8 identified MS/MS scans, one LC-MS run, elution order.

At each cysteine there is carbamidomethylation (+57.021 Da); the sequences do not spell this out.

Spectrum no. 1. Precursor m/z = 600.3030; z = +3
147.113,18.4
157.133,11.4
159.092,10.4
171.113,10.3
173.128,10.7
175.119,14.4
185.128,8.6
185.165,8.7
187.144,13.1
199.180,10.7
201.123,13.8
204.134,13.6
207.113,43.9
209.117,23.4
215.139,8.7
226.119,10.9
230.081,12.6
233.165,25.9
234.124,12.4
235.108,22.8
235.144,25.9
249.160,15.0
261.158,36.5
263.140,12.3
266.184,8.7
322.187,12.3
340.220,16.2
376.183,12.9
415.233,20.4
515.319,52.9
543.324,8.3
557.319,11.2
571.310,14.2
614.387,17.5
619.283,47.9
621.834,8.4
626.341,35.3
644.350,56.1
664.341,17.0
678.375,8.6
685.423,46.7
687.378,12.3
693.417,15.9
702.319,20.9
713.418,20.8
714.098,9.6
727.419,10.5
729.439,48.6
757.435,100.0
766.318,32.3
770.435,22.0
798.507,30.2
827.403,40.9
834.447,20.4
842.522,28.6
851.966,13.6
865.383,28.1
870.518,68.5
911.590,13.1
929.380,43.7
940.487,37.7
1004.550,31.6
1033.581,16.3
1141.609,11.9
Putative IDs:
* RPFGVSLLYM[Oxidation]GWDNK: secure, 99%
Chemical formula: C83H123N21O22S; Mass error: -0.0 ppm; Bonds covered: 9 of 14; Protein's organism: Drosophila melanogaster; Observed mass: 1797.887 Da
Peaks accounted for:
147.11: y1
261.16: y2
376.18: y3
619.28: y5
766.32: y6
929.38: y7
557.32: b5
644.35: b6
757.44: b7
870.52: b8
1033.58: b9
702.32: y6-CH4SO
865.38: y7-CH4SO
626.34: b6-H2O
729.44: a7
842.52: a8
159.09: W immonium

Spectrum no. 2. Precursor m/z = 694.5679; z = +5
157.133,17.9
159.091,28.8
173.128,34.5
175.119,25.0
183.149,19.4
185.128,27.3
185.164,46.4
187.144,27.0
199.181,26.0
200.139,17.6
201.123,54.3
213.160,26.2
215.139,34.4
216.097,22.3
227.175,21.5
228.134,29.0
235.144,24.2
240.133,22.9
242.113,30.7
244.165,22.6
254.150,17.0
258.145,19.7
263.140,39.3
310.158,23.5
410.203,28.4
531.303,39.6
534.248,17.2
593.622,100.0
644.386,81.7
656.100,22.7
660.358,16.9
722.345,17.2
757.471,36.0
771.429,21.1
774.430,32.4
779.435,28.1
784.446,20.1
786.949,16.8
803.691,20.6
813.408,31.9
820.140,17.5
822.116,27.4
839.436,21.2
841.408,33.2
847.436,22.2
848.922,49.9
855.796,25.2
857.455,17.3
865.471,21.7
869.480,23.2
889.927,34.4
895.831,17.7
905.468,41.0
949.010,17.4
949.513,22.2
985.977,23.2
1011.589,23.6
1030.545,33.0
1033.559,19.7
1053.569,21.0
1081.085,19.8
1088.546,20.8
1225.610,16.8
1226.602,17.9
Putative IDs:
* RLFNLIASKQTNLCLAADLTHADEILDVADK: probable, 90%
Chemical formula: C151H250N42O49S; Mass error: -1.5 ppm; Bonds covered: 9 of 30; Protein's organism: Drosophila melanogaster; Observed mass: 3467.803 Da
Peaks accounted for:
660.36: y6
1088.55: y10
1225.61: y11
813.41: y15++
848.92: y16++
905.47: y17++
531.30: b4
644.39: b5
757.47: b6
949.51: b17-NH3++

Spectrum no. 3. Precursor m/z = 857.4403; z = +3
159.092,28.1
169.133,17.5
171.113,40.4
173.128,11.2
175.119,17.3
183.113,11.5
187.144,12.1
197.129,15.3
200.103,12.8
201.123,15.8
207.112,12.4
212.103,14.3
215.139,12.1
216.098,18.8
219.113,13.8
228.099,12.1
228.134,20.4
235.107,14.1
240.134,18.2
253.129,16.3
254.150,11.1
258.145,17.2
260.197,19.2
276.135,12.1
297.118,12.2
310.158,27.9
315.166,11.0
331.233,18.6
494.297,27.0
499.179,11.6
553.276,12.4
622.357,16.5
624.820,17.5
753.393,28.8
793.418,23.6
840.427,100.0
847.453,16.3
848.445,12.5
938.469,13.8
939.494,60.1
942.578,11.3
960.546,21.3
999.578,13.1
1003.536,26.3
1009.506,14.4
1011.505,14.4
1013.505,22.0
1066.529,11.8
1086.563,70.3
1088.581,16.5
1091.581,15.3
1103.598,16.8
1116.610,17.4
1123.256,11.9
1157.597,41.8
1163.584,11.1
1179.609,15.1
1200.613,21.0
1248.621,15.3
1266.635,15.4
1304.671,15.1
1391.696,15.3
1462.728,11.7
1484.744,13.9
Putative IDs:
* VASSNTIVHQAASFAFVSMQYALK: secure, 99%
Chemical formula: C116H180N30O34S; Mass error: -0.3 ppm; Bonds covered: 14 of 23; Observed mass: 2569.299 Da
Peaks accounted for:
260.20: y2
331.23: y3
494.30: y4
622.36: y5
753.39: y6
840.43: y7
939.49: y8
1086.56: y9
1157.60: y10
1304.67: y11
1391.70: y12
1462.73: y13
1200.61: y22++
171.11: b2
258.15: b3
1179.61: b12
1266.64: b13
1484.74: b15
240.13: b3-H2O
1248.62: b13-H2O
624.82: b13-H2O++
187.14: int. TI-CO
197.13: int. TI-H2O
200.10: int. QA
207.11: int. SF-CO
215.14: int. TI
216.10: int. NT
219.11: int. FA
235.11: int. SF

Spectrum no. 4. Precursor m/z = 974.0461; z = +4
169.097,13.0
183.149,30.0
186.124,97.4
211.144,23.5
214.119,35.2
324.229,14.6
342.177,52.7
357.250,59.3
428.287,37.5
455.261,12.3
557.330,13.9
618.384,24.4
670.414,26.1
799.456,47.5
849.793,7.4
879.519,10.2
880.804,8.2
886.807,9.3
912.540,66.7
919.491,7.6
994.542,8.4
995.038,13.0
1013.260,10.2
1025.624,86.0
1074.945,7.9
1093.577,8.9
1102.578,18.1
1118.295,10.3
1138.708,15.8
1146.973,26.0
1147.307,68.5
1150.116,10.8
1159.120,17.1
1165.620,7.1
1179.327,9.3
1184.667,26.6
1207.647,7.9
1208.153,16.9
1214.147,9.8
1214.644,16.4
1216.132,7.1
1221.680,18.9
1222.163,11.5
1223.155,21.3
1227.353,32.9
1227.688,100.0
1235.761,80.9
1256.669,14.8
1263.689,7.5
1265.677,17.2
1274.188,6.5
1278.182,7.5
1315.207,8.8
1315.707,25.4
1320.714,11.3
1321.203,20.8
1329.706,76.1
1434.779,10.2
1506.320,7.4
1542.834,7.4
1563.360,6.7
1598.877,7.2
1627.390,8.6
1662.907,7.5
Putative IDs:
* NVQLSEGEIRGLCLKSREIFLSQPILLELEAPLK: probable, 90%
Chemical formula: C174H294N46O52S; Mass error: +1.5 ppm; Bonds covered: 16 of 33; Protein's organism: Drosophila melanogaster; Observed mass: 3892.155 Da
Peaks accounted for:
357.25: y3
428.29: y4
557.33: y5
670.41: y6
799.46: y7
912.54: y8
1025.62: y9
1138.71: y10
1235.76: y11
618.38: y11++
1074.95: y28+++
1146.97: y30+++
1184.67: y31+++
1227.35: y32+++
214.12: b2
342.18: b3
455.26: b4
1165.62: b20++
1222.16: b21++
1265.68: b22++
1329.71: b23++
886.81: b23+++
1434.78: b25++
994.54: b26+++
1256.67: b22-H2O++
1321.20: b23-NH3++
186.12: a2
169.10: int. AP
183.15: int. PI-CO
211.14: int. PI
324.23: int. PIL
1147.31: y30+++ isotope
1227.69: y32+++ isotope

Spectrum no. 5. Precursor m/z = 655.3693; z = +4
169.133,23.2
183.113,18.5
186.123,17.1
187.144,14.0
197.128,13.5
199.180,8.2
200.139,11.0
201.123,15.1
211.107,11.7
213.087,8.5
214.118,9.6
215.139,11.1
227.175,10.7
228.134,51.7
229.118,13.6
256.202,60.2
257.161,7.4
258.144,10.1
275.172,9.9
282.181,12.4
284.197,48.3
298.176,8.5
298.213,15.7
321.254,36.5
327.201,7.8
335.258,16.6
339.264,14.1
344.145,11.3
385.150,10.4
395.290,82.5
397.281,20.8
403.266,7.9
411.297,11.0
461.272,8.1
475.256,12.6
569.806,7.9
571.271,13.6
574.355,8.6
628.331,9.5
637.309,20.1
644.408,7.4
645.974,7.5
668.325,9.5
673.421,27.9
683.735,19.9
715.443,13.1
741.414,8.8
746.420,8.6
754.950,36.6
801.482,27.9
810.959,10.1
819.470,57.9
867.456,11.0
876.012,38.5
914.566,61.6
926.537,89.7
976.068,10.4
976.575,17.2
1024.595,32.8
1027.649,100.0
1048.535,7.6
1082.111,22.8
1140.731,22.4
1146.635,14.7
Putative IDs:
* LNVEDPVTLEYITRFIAQLKQK: secure, 99%
Chemical formula: C120H196N30O35; Mass error: +0.1 ppm; Bonds covered: 14 of 21; Protein's organism: Drosophila melanogaster; Observed mass: 2617.448 Da
Peaks accounted for:
275.17: y2
403.27: y3
644.41: y5
715.44: y6
673.42: y11++
754.95: y12++
819.47: y13++
876.01: y14++
926.54: y15++
976.07: y16++
1024.60: y17++
1082.11: y18++
1146.64: y19++
228.13: b2
327.20: b3
571.27: b5
668.33: b6
257.16: y2-H2O
258.14: y2-NH3
810.96: y13-NH3++
211.11: b2-NH3
200.14: a2
298.18: int. PVT
344.15: int. VED
976.58: y16++ isotope

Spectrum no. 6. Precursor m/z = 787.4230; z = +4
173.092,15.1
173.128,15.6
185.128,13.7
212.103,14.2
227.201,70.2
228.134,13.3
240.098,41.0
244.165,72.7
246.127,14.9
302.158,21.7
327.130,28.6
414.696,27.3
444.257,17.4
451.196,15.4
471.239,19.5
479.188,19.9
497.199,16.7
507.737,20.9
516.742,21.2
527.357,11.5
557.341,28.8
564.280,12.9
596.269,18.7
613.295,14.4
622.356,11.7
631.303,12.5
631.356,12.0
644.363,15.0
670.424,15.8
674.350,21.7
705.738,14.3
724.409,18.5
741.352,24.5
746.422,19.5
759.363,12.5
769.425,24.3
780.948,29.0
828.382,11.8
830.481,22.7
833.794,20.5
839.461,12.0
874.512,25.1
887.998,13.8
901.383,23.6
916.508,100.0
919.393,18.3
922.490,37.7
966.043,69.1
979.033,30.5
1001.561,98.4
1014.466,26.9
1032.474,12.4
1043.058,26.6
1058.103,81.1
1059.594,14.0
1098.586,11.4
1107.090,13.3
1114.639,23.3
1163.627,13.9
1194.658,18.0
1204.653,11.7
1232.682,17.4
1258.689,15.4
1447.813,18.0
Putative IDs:
* QQSSTVQCILAVGDVISKQMVKFAGNIPK: secure, 99%
Chemical formula: C137H232N38O42S2; Mass error: +0.0 ppm; Bonds covered: 15 of 28; Protein's organism: Drosophila melanogaster; Observed mass: 3145.663 Da
Peaks accounted for:
244.17: y2
746.42: y7
874.51: y8
1232.68: y11
1447.81: y13
724.41: y13++
780.95: y14++
830.48: y15++
888.00: y16++
916.51: y17++
966.04: y18++
644.36: y18+++
1001.56: y19++
1058.10: y20++
705.74: y20+++
1114.64: y21++
1194.66: y22++
1258.69: y23++
839.46: y23+++
631.30: b6
759.36: b7
919.39: b8
1032.47: b9
240.10: b2-NH3
327.13: b3-NH3
613.30: b6-H2O
741.35: b7-H2O
901.38: b8-H2O
1014.47: b9-H2O
185.13: int. LA
228.13: int. VQ

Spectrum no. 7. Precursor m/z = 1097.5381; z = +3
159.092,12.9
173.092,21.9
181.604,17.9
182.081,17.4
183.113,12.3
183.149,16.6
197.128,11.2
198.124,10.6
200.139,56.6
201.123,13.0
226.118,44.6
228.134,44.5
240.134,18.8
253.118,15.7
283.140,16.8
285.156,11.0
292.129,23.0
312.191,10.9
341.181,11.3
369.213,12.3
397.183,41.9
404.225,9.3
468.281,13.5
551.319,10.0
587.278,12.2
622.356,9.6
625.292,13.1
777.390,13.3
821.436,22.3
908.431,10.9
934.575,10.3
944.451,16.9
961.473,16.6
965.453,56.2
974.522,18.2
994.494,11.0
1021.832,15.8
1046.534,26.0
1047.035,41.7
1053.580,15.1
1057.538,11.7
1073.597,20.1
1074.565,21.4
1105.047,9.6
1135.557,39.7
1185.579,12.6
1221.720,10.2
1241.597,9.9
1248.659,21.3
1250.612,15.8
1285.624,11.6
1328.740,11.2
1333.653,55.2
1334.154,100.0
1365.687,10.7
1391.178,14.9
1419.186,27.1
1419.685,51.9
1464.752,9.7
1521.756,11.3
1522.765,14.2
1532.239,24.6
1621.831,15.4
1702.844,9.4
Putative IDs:
* IDPQGNPAQYDIRSDVWSLGIGMIEMATGR: probable, 90%
Chemical formula: C142H224N40O46S2; Mass error: +2.0 ppm; Bonds covered: 10 of 29; Protein's organism: Drosophila melanogaster; Observed mass: 3289.592 Da
Peaks accounted for:
404.23: y4
777.39: y7
908.43: y8
965.45: y9
1135.56: y11
1521.76: y14
1046.53: y19++
1185.58: y21++
1333.65: y24++
1419.19: y26++
625.29: b6
201.12: a2
228.13: int. GIG
283.14: int. PQG
397.18: int. PQGN
159.09: W immonium
1047.04: y19++ isotope
1334.15: y24++ isotope
1419.69: y26++ isotope
1522.77: y14 isotope

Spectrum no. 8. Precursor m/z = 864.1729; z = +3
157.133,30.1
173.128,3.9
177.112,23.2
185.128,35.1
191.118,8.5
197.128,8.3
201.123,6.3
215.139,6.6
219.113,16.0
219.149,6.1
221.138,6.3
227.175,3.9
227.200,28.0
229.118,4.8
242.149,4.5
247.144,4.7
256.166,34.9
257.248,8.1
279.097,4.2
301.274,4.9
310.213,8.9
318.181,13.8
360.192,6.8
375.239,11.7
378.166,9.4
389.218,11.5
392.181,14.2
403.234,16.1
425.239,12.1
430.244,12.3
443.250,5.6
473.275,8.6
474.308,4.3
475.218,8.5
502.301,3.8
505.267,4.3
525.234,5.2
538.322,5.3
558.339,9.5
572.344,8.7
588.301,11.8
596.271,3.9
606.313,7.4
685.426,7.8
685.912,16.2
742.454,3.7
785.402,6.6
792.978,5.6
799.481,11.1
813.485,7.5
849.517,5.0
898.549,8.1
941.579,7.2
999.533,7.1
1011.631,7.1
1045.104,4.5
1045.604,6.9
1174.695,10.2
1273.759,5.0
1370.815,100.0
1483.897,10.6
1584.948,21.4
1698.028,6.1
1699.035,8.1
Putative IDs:
* AIAFVYDIITLPVYLVLQKPWK: secure, 99%
Chemical formula: C130H200N26O29; Mass error: -0.2 ppm; Bonds covered: 15 of 21; Observed mass: 2589.497 Da
Peaks accounted for:
430.24: y3
558.34: y4
799.48: y6
898.55: y7
1011.63: y8
1174.70: y9
1273.76: y10
1370.82: y11
685.91: y11++
1483.90: y12
742.45: y12++
1584.95: y13
792.98: y13++
1698.03: y14
849.52: y14++
1045.10: y17++
185.13: b2
256.17: b3
403.23: b4
502.30: b5
157.13: a2
375.24: a4
474.31: a5
191.12: int. AF-CO
197.13: int. PV
201.12: int. DI-CO
215.14: int. IT
219.11: int. AF
219.15: int. FV-CO
227.18: int. II
229.12: int. DI
242.15: int. LQ
247.14: int. FV
279.10: int. YD
310.21: int. LPV
318.18: int. AFV
360.19: int. PVY
378.17: int. VYD
392.18: int. YDI
443.25: int. DIIT
473.28: int. LPVY
505.27: int. YDII
525.23: int. FVYD
572.34: int. PVYLV
685.43: int. PVYLVL
1045.60: y17++ isotope
1699.04: y14 isotope

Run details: The sample was taken from Drosophila melanogaster. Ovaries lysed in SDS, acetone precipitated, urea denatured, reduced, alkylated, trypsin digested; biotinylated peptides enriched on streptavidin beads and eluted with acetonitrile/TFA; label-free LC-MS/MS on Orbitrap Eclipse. Digestion of the proteins employed trypsin. Measured on Orbitrap Eclipse (HCD).